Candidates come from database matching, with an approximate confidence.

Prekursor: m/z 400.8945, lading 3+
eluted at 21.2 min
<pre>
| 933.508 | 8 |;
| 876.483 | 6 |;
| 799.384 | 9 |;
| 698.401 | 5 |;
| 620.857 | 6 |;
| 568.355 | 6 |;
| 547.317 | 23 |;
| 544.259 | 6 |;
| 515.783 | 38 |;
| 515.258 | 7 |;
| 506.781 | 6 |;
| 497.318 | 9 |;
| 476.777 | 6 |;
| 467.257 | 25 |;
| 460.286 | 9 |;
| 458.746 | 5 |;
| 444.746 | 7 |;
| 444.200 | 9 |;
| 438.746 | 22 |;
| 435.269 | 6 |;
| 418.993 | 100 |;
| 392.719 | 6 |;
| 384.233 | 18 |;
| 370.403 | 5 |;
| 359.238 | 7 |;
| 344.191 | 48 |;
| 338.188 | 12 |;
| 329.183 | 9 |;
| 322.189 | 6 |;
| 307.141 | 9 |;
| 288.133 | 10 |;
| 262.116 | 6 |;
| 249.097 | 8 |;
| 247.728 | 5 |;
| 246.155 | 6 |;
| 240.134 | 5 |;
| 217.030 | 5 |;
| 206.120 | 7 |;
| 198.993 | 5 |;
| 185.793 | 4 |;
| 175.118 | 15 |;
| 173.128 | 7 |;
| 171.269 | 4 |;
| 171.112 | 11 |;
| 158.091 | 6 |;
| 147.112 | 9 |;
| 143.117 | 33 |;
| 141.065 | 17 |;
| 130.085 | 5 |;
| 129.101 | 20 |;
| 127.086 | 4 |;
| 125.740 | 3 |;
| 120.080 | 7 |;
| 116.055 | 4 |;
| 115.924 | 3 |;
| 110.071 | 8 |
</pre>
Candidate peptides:
  GLPGSGK[Carbamidomethyl]STLAR (confidence 70%)
Measured neutral mass: 1199.662 Da
Peak assignments:
a2: 143.12
y1-NH3: 158.09
b2: 171.11
y1: 175.12
y2: 246.16
y10^3: 344.19
y3: 359.24
y8^2: 438.75
y9-NH3^2: 458.75
y4: 460.29
y9^2: 467.26
y10-H2O^2: 506.78
y10^2: 515.78
y5: 547.32
y8: 876.48
y9: 933.51

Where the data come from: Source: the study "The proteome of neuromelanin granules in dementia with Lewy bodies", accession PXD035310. The sample was obtained from Homo sapiens. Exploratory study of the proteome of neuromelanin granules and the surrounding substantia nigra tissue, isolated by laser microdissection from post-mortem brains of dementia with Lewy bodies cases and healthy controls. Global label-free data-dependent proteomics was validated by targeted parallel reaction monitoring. Digestion was done with trypsin. Instrument: Orbitrap Fusion Lumos; fragmentation: HCD.